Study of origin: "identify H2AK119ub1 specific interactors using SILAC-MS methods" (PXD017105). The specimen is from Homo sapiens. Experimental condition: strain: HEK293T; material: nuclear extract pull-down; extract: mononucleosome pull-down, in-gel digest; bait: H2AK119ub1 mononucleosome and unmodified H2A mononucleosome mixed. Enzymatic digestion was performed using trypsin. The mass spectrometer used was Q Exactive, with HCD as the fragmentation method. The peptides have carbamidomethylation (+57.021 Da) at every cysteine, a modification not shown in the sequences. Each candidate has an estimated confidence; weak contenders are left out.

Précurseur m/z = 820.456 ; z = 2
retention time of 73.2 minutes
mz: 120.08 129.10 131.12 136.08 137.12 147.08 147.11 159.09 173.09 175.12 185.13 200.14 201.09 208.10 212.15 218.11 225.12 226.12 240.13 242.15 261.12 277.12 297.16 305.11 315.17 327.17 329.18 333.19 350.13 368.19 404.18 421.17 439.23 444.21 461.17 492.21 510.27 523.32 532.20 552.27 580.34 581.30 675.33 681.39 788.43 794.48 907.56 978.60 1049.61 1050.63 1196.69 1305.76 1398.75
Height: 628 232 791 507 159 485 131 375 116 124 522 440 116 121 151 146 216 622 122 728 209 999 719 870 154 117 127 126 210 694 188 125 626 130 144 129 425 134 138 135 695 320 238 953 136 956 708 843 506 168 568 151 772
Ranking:
1. LQSDFAALLTGPLQR(+10.01) 99%
Modifications: a heavy SILAC label on R15
Calculated mass: 1638.8969 Da
Matched intensity: 41%
Cleavages seen: 10 of 14
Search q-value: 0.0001
Organism: Homo sapiens
Order not fixed by the main ion series: L1-Q2, F5-A6, P12-Q14
Matched peaks: 120.08 = immonium F, 185.13 = y1, 225.12 = b2-NH3, 242.15 = b2, 329.18 = b3, 350.13 = internal-SDF, 421.17 = internal-SDFA, 444.21 = b4, 523.32 = y4, 580.34 = y5, 681.39 = y6, 794.48 = y7, 907.56 = y8, 978.60 = y9, 1196.69 = y11, 1398.75 = y13